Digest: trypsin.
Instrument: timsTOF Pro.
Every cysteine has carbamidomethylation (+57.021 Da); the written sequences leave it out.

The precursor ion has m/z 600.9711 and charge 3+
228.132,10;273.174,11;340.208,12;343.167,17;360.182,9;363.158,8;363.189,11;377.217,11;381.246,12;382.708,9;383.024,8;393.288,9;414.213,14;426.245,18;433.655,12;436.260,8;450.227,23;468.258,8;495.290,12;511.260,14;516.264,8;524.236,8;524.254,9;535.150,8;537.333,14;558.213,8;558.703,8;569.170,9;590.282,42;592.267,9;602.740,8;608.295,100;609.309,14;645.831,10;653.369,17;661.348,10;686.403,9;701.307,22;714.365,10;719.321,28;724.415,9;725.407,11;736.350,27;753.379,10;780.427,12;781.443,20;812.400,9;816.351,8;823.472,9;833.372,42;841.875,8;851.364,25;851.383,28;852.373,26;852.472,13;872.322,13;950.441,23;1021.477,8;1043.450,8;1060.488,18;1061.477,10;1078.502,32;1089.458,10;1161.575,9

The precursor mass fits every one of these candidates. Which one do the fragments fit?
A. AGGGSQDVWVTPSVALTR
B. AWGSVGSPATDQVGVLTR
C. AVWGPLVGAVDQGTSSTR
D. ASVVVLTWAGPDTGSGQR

AVWGPLVGAVDQGTSSTR, candidate C. Tally of matched b and y ions: 0 for A, 1 for B, 11 for C and 0 for D.

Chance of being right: 0.99
Identified fragments: internal-VGA at 228.132, y(3) at 363.189, b(4) at 414.213, y(4) at 450.227, b(5) at 511.260, internal-PLVGAV at 537.333, y(6)-H2O at 590.282, y(6) at 608.295, y(13)²⁺ at 645.831, y(15)-NH3²⁺ at 714.365, y(7)-NH3 at 719.321, y(7) at 736.350, b(8) at 780.427, y(8)-H2O at 833.372, y(8) at 851.383, y(9) at 950.441, y(10) at 1021.477, y(11)-H2O at 1060.488, y(11)-NH3 at 1061.477, y(11) at 1078.502